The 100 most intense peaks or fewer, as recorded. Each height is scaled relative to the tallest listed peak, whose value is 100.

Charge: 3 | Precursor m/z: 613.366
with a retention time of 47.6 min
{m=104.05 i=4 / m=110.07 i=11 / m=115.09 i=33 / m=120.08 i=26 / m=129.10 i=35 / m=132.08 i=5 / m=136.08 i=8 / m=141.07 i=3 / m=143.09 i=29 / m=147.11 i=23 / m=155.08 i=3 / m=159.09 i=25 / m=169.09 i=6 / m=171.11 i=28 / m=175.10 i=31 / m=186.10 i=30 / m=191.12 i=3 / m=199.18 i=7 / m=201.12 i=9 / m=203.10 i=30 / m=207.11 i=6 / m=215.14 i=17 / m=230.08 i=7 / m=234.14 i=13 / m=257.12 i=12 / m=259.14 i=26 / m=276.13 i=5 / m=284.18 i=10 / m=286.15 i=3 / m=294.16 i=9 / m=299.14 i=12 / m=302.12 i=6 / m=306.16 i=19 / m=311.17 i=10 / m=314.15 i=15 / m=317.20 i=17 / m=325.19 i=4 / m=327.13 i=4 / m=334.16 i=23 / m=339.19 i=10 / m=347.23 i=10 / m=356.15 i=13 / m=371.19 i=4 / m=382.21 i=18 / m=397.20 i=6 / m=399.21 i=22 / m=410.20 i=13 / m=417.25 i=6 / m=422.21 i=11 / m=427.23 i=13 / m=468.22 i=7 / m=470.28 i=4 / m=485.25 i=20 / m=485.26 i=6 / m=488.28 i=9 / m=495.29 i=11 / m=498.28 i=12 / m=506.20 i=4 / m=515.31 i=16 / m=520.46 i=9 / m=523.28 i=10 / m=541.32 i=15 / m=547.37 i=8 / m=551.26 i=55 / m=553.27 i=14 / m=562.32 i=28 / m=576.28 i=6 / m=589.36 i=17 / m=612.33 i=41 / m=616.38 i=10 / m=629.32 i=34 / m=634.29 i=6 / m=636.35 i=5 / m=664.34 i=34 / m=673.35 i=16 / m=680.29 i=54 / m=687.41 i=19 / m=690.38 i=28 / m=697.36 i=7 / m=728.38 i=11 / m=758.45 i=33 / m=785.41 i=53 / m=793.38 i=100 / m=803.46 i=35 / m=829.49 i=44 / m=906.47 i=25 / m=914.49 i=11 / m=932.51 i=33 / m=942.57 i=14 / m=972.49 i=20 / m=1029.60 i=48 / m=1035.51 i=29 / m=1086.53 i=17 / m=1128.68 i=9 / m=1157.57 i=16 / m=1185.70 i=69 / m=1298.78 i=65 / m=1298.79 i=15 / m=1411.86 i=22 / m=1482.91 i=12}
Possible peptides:
* LGANAILGVSLAAAKAGAAAK, almost certain
PTMs: none
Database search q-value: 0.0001
Precursor neutral mass: 1837.076 Da
Stretches of unproven order: L1-G2, A3-N4, G17-A20
Peak annotations: y1 = 147.11, b2 = 171.11, y2-17 = 201.12, internal ANA = 257.12, internal GANA = 314.15, b5-17 = 410.20, y5 = 417.25, b5 = 427.23, y6 = 488.28, y12^2 = 515.31, b6-17 = 523.28, y7 = 616.38, y8 = 687.41, y9 = 758.45, y10 = 829.49, y11 = 942.57, y12 = 1029.60, y13 = 1128.68, y14 = 1185.70, y15 = 1298.78, y16 = 1411.86, y17 = 1482.91

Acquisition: The protease here was trypsin.